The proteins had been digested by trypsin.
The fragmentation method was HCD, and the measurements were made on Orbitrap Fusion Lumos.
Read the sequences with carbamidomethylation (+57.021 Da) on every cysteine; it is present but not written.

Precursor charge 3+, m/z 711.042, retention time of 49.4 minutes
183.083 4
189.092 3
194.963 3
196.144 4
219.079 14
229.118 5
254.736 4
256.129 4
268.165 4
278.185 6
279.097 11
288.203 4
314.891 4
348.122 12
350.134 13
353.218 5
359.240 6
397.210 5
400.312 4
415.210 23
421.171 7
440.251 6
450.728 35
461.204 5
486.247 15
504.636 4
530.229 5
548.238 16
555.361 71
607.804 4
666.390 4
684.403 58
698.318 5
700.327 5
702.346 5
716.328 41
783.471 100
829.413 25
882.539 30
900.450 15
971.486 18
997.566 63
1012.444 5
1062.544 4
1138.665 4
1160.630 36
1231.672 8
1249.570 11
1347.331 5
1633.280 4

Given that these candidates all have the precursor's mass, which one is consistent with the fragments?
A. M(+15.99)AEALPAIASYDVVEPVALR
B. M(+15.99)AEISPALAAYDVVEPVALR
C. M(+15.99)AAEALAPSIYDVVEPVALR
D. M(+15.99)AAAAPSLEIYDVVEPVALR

B, sequence M(+15.99)AEISPALAAYDVVEPVALR.

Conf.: high, 99%
Fragment assignments:
783.471 → y(7)+
555.361 → y(5)+
997.566 → y(9)+
684.403 → y(6)+
716.328 → b(7)+
1160.630 → y(10)+
882.539 → y(8)+
829.413 → b(8)+
971.486 → b(10)+
548.238 → b(5)+
900.450 → b(9)+
219.079 → b(2)+
350.134 → int. AYD
348.122 → b(3)+
279.097 → int. YD
1249.570 → b(12)+
1231.672 → y(11)+
421.171 → int. AAYD
359.240 → y(3)+
278.185 → y(5)++
461.204 → b(4)+
397.210 → b(4)-CH4SO+
353.218 → int. PALA
530.229 → b(5)-H2O+
698.318 → b(7)-H2O+
229.118 → int. VE
288.203 → y(2)+
666.390 → y(6)-H2O+
256.129 → int. SPA
268.165 → int. PVA